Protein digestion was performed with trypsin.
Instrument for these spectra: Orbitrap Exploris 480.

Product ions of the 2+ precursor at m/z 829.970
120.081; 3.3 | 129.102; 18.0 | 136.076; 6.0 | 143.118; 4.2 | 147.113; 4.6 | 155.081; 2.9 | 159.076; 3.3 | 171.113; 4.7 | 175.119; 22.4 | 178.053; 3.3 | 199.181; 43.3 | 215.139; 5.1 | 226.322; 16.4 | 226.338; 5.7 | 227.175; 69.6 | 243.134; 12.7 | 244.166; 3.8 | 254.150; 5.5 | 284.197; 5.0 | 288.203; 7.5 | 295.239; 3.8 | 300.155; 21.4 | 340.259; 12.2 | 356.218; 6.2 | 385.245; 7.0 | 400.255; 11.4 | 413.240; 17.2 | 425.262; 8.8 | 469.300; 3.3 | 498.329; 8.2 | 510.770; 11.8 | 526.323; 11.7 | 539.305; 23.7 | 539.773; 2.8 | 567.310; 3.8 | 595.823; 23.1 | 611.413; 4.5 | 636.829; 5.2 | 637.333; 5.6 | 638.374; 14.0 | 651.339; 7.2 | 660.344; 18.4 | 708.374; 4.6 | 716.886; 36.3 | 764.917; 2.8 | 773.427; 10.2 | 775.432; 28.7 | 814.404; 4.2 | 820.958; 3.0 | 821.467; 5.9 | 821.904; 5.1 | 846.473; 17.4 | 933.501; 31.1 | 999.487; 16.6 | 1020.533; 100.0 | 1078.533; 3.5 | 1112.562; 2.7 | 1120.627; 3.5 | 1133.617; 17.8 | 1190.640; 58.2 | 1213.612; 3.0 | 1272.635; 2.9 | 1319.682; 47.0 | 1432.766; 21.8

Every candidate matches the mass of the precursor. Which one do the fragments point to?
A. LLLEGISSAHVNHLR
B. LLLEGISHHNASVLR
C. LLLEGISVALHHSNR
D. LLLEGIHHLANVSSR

Chosen: A (LLLEGISSAHVNHLR). How many b and y ions match? 24 for A, 19 for B, 17 for C and 16 for D.

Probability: 0.99
Assigned peaks: 1020.53 y9, 227.18 b2, 1190.64 y11, 1319.68 y12, 199.18 a2, 716.89 y13++, 933.50 y8, 775.43 y6, 539.31 y4, 595.82 y11++, 175.12 y1, 1432.77 y13, 300.16 internal LEG, 660.34 y12++, 1133.62 y10, 846.47 y7, 413.24 internal LLEG, 638.37 y5, 243.13 internal LE, 340.26 b3, 510.77 y9++, 526.32 b5, 773.43 y14++, 425.26 y3, 498.33 a5, 288.20 y2, 651.34 y12-H2O++, 356.22 internal LLE, 215.14 internal LE-CO, 171.11 internal GI, 708.37 y13-NH3++, 143.12 internal GI-CO, 567.31 y10++, 1120.63 b11, 469.30 b4, 159.08 internal SA, 820.96 parent-H2O++, 764.92 y14-NH3++